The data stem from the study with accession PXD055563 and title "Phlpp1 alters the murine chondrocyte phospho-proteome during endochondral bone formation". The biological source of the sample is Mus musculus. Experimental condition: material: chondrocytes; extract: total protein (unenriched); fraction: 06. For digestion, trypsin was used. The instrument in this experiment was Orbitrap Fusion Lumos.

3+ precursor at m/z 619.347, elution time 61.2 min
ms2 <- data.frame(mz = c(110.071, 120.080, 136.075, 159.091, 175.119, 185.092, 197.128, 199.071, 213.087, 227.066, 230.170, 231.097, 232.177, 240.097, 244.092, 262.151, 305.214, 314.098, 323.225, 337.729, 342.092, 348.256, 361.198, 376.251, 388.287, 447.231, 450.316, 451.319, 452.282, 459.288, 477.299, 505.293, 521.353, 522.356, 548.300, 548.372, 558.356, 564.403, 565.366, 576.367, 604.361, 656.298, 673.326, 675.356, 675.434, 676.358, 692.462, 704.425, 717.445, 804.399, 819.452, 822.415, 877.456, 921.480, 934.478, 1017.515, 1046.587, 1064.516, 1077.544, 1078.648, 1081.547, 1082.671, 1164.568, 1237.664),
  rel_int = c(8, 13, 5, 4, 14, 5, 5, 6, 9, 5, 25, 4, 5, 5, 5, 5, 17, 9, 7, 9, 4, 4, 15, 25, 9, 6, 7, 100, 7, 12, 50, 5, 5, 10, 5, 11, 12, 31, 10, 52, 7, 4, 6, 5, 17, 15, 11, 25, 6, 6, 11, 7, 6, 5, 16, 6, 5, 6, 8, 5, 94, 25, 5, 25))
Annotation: 213.087 is internal TE-H2O | 231.097 is internal TE | 244.092 is internal QD | 305.214 is cleaved tag | 348.256 is a1 | 376.251 is b1 | 451.319 is y1 | 459.288 is b2-H2O | 477.299 is b2 | 548.372 is a3 | 558.356 is b3-H2O | 564.403 is y2 | 576.367 is b3 | 675.434 is y3-NH3 | 692.462 is y3 | 704.425 is b4 | 819.452 is b5 | 934.478 is b6 | 1017.515 is b7-H2O | 1164.568 is b8
First choice: [TMTpro]-ATVQDDTEQLK[TMTpro], probability 99%
Formula: C67[13C]14H136N16[15N]4O28 | Explained intensity: 49% | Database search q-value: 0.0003 | Source protein: Activity-dependent neuroprotector homeobox protein (Adnp, Q9Z103) | Protein positions: 1023-1033 | Precursor neutral mass: 1855.019 Da